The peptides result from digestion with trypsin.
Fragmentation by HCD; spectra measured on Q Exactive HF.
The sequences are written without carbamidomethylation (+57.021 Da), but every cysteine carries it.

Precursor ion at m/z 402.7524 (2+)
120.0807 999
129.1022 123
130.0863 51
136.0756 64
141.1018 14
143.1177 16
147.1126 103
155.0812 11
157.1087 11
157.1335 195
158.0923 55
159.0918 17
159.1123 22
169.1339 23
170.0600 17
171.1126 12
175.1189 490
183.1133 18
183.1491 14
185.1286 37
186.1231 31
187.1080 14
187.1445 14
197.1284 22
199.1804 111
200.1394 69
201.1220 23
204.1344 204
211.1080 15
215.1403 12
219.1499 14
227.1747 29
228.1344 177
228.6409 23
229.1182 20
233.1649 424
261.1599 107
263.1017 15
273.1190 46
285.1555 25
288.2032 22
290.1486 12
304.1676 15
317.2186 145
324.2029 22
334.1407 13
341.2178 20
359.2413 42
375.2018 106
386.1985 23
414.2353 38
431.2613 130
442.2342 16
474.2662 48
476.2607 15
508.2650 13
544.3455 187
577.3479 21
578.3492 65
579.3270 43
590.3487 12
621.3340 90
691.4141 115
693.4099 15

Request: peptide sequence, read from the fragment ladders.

The neutral mass of the precursor (m/z 402.7524, 2+) is 803.490 Da.

The y series goes from the C-terminus, and its starting value is water plus a proton (19.018):
y1 147.1126: +128.0948 = K
y2 204.1344: +57.0218 = G
y3 317.2186: +113.0842 = L/I
y4 431.2613: +114.0427 = N
y5 544.3455: +113.0842 = L/I
y6 691.4141: +147.0686 = F
Subtracting the last y ion from MH+: 113.08 = L/I

Calculated mass 803.491 Da; matched peptide LFLNLGK. The steps do not tell L from I, so the letters chosen there are not shown by the ladders.

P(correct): 0.90
Also possible: LFINLGK (prob. 0.05)
Matched peaks for the leading candidate:
* 120.0807 = immonium F
* 129.1022 = y1-H2O
* 130.0863 = y1-NH3
* 143.1177 = internal LG-CO
* 147.1126 = y1
* 171.1126 = internal LG
* 186.1231 = y2-H2O
* 187.1080 = y2-NH3
* 200.1394 = internal LN-CO
* 204.1344 = y2
* 228.1344 = internal LN
* 233.1649 = a2
* 261.1599 = b2
* 285.1555 = internal NLG
* 317.2186 = y3
* 341.2178 = internal LNL
* 375.2018 = internal FLN
* 414.2353 = y4-NH3
* 431.2613 = y4
* 544.3455 = y5
* 691.4141 = y6